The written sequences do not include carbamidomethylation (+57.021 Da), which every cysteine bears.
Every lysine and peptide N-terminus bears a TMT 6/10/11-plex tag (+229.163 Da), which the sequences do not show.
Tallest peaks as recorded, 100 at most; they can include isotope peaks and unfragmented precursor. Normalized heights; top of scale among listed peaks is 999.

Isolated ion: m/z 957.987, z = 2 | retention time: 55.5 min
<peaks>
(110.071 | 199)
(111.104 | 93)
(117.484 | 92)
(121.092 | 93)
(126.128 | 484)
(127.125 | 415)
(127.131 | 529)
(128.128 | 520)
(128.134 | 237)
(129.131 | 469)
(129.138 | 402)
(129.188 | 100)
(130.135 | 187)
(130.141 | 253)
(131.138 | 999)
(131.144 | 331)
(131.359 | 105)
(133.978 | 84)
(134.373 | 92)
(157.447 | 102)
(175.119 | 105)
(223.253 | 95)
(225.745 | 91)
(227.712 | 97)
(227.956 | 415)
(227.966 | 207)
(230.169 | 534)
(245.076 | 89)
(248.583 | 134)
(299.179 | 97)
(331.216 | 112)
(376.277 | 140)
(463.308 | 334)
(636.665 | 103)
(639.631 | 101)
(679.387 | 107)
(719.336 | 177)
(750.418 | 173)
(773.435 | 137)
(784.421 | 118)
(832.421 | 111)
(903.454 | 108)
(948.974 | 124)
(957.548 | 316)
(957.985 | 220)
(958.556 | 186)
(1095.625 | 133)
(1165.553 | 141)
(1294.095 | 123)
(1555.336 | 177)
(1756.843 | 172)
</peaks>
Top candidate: TCGNGLAFDATDSK (very high)
Modifications: only the fixed ones
Calculated monoisotopic mass: 1913.9559 Da
Intensity explained: 65%
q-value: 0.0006
Source protein: Gasp, isoform A (Gasp, Q9VNL0)
Location: 51-64
Peak labels: 376.277 (y1), 463.308 (y2), 679.387 (y4), 750.418 (y5), 331.216 (b1), 719.336 (b5), 832.421 (b6), 903.454 (b7), 1165.553 (b9), 948.974 (precursor-18^2), 957.985 (precursor^2), 230.169 (intact tag), 126.128 (reporter ion), 127.125 (reporter ion), 127.131 (reporter ion), 128.128 (reporter ion), 128.134 (reporter ion), 129.131 (reporter ion), 129.138 (reporter ion), 130.135 (reporter ion), 130.141 (reporter ion), 131.138 (reporter ion), 131.144 (reporter ion)

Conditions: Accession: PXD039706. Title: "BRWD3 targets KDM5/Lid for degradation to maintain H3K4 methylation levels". Sample source (organism): Drosophila melanogaster. Sample conditions: material: embryos; time: 18-24 h after egg laying; extract: anti-HA immunoprecipitation; mixed conditions: BRWD3-HA IP and Oregon-R control IP, 3 replicates each. Proteins were cut into peptides with trypsin. Which instrument and fragmentation? Orbitrap Fusion and HCD.